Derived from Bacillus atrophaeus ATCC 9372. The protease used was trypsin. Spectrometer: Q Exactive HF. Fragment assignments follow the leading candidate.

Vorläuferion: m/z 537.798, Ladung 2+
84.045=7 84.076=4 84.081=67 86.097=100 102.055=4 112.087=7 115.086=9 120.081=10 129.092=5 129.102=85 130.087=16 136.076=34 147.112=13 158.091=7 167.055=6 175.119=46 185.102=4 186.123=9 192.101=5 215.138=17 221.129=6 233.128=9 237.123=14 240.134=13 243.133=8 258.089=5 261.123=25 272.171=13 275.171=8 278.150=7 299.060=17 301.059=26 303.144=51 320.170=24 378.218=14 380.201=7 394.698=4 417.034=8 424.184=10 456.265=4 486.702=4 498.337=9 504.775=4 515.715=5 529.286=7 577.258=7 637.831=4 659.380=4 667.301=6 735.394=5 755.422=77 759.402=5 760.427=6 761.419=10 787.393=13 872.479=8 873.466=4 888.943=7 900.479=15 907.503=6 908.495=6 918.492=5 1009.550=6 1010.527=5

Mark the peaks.
ion	m/z
L/I immonium	86.10
R-NH3 immonium	112.09
Y immonium	136.08
y1-NH3	158.09
y1	175.12
int(PC[+57.0215])	258.09
b2-NH3	303.14
b2	320.17
y6++	378.22
y7++	456.27
y4	498.34
precursor-NH3++	529.29
b4	577.26
y6	755.42
b6	787.39
a7	872.48
b7	900.48

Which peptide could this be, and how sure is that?
YRPC[+57.0215]PLLR
Confidence: confident

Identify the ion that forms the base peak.
That peak, m/z 86.097, is L/I immonium: the immonium ion of leucine or isoleucine.